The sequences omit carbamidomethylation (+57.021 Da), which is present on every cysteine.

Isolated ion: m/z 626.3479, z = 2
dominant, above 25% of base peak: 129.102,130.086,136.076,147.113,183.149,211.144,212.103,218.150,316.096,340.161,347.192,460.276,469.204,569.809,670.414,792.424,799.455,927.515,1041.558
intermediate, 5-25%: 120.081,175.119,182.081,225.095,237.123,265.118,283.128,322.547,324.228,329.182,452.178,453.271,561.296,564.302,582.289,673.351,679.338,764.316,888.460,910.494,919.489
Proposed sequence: LPNQEPILEAK
Confidence: firm, 99%
Elemental formula: C56H94N14O18
Monoisotopic mass: 1250.6871 Da
Cleavages seen: 10 of 10
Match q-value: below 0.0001
Observed mass: 1250.681 Da
Order taken from the database: none
What each peak is:
147.113	y1
218.150	y2
347.192	y3
460.276	y4
670.414	y6
799.455	y7
927.515	y8
1041.558	y9
569.809	y10^2+
211.144	b2
582.289	b5
679.338	b6
792.424	b7
129.102	y1-H2O
130.086	y1-NH3
329.182	y3-H2O
910.494	y8-NH3
561.296	y10-NH3^2+
183.149	a2
212.103	int(PN)
324.228	int(PIL)
340.161	int(PNQ)
453.271	int(EPIL)
469.204	int(PNQE)

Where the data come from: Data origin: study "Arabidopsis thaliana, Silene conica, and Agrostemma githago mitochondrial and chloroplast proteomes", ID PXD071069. The study asks how loss of mitochondrial tRNA and ribosomal protein genes has reshaped the mitochondrial translation machinery, by comparing proteomes of purified mitochondria, purified chloroplasts and total leaf tissue across flowering plants with different mitochondrial gene content. Two biological replicates were taken per species and sample type. This subset holds the Arabidopsis thaliana purified chloroplast replicates. Conditions of this sample: organism: Arabidopsis thaliana; strain: Col-0; material: purified chloroplasts from rosette leaves; time: about 9 weeks after sowing; medium: potting mix, short day (10 h light); extract: PreOmics iST lysis, S-trap tryptic digest. The sample was digested using trypsin. The peptide ions were fragmented by HCD; the mass spectrometer was Q Exactive HF.